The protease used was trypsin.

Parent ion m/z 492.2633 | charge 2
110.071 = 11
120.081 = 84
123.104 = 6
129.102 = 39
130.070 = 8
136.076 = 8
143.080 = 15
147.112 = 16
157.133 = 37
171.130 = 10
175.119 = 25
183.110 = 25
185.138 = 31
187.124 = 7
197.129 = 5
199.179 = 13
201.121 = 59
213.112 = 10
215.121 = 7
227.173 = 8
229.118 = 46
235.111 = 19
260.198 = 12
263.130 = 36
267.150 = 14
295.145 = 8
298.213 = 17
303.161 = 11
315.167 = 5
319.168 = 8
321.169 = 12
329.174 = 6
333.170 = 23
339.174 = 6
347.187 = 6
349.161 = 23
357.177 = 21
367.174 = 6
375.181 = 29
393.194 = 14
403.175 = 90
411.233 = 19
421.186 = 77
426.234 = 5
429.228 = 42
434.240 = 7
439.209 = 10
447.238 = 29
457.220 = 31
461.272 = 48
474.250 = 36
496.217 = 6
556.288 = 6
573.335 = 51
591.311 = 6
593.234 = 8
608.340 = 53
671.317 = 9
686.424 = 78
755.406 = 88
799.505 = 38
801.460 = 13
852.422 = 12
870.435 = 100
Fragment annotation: y1 +K 147.11; y2 +L 260.20; y4 +SN 461.27; y5 +F 608.34; y6 +F 755.41; y7 +D 870.44; b2 +ID 229.12; y1-18 129.10; y5-17 591.31; y7-18 852.42; a2 201.12; int SNL 315.17; int FFSN 496.22; imm F 120.08
Top candidate: IDFFSNLK, probability 99%
Molecular formula: C47H70N10O13; Monoisotopic mass: 982.5124 Da; Precursor mass error: -0.3 ppm; Intensity explained: 36%